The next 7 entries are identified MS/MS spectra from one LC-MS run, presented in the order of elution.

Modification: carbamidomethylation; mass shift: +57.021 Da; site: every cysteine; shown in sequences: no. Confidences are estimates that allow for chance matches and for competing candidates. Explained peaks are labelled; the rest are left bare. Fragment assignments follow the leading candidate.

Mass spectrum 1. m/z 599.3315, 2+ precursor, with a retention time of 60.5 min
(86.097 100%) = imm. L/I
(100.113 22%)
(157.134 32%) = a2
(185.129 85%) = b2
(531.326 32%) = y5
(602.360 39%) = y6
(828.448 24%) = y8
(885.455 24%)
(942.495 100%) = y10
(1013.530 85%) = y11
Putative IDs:
* ALAGGPEAAATLR (90%)
Modified residues: none | Molecular formula: C51H88N16O17 | Calculated mass: 1196.6513 Da | Explained intensity: 92%

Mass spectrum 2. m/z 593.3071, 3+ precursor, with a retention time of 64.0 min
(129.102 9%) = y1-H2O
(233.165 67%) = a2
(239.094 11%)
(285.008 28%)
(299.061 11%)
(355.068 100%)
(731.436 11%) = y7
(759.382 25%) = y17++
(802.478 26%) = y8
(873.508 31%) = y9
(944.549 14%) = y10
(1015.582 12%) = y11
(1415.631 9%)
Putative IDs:
* FLGGGDDTAAAAANGTLKK (90%)
Modified residues: none | Molecular formula: C76H124N22O27 | Calculated mass: 1776.9006 Da | Explained intensity: 55%

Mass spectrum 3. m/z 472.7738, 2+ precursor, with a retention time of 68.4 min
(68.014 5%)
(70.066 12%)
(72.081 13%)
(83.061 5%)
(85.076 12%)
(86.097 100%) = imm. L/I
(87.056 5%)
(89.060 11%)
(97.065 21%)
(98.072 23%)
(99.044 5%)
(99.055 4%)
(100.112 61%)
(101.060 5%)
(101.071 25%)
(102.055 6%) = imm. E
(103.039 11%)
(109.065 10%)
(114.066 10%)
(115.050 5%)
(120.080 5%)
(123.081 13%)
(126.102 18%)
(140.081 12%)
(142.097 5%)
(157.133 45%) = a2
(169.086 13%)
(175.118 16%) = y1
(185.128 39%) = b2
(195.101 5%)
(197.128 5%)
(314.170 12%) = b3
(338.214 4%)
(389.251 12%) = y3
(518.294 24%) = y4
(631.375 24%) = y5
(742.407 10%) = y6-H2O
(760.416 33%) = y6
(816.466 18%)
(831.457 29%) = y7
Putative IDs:
* LAELETLR (99%)
Modified residues: none | Molecular formula: C41H73N11O14 | Calculated mass: 943.5338 Da | Explained intensity: 51%

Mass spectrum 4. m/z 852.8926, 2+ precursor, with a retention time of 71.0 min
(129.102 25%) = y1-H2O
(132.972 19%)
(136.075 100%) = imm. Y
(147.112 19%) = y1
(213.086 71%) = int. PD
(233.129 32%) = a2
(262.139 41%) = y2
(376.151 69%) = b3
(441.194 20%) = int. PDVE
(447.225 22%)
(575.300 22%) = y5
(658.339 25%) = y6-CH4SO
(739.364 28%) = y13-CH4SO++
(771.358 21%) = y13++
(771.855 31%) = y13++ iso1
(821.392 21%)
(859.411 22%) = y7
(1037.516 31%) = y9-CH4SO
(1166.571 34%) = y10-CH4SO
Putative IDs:
* YPDVEEIHM(+15.99)AEIDK (90%)
Modified residues: oxidation on M9 | Molecular formula: C74H113N17O27S | Calculated mass: 1703.7713 Da | Explained intensity: 90%

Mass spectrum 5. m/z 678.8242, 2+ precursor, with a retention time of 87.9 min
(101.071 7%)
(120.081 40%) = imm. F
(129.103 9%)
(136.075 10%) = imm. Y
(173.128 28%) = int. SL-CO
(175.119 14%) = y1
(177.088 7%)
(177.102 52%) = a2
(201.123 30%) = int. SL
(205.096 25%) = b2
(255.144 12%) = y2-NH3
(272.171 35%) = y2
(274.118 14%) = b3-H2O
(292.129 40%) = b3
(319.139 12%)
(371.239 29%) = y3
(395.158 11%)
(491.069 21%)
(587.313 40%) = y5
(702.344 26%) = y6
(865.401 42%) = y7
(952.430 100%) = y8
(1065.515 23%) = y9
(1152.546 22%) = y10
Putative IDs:
* GFSLSYDTDVPR (99%)
Modified residues: none | Molecular formula: C60H89N15O21 | Calculated mass: 1355.6357 Da | Explained intensity: 90%

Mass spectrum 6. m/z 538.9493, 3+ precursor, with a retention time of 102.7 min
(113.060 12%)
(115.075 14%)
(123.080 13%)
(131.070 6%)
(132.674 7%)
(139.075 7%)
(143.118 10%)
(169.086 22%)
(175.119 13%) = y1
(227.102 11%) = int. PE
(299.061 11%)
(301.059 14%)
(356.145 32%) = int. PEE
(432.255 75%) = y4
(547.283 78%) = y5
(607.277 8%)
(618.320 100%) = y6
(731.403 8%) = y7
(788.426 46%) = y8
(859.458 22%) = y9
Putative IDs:
* VSTPEELAGLADGSIR (90%)
Modified residues: none | Molecular formula: C68H115N19O26 | Calculated mass: 1613.8261 Da | Explained intensity: 76%

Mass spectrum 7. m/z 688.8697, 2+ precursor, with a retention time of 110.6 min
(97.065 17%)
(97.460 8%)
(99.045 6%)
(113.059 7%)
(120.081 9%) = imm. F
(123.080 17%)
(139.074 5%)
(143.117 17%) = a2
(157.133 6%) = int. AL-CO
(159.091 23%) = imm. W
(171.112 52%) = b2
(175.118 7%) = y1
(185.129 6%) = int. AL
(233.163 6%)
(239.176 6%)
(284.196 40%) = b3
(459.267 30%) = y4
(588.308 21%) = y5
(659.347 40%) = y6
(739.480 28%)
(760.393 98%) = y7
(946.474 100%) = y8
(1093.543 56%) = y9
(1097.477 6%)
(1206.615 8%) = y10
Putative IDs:
* VALFWTAEGINR (99%)
Modified residues: none | Molecular formula: C64H97N17O17 | Calculated mass: 1375.7248 Da | Explained intensity: 83%

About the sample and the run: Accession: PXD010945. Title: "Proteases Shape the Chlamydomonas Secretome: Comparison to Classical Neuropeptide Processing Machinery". Derived from Chlamydomonas reinhardtii. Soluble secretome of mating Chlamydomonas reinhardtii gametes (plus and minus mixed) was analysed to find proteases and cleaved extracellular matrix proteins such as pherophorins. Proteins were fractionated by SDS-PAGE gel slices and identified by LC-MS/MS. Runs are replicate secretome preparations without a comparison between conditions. Recorded for this sample: material: soluble secretome of mating gametes; extract: SDS-PAGE gel slice, tryptic digest. Proteolysis was carried out with trypsin. The mass spectrometer used for acquisition was Orbitrap Fusion.